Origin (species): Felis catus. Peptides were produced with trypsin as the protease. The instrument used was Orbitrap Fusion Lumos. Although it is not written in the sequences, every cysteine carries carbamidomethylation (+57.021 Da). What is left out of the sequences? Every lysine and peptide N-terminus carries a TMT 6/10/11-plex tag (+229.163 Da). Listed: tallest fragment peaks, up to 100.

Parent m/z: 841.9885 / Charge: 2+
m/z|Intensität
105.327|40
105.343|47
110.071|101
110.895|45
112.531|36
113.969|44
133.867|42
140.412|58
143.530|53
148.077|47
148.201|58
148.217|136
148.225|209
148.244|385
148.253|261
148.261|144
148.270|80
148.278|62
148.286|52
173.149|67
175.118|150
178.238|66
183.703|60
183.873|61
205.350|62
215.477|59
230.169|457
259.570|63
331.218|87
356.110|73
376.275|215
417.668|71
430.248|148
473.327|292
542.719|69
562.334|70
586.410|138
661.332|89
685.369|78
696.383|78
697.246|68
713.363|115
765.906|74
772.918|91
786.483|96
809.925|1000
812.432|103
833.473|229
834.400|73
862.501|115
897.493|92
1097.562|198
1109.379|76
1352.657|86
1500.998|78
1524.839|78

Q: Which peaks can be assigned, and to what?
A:
y1 376.28
y2 473.33
y3 586.41
b2 430.25
b5 713.36
b6 812.43
b9 1097.56
a5 685.37
prec-NH3^2 833.47
intact tag 230.17

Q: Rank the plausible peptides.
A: AEGPEVAVDLPK
Confidence in the match: near certain, 99%

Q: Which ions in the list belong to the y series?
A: y1, y2 and y3.

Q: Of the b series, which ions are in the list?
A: b2, b5, b6 and b9.

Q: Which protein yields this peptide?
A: AHNAK nucleoprotein (AHNAK, A0ABI8ARF9), residues 3399 to 3410.

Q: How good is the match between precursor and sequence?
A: With a calculated m/z of 841.9901, the error comes to -1.9 ppm.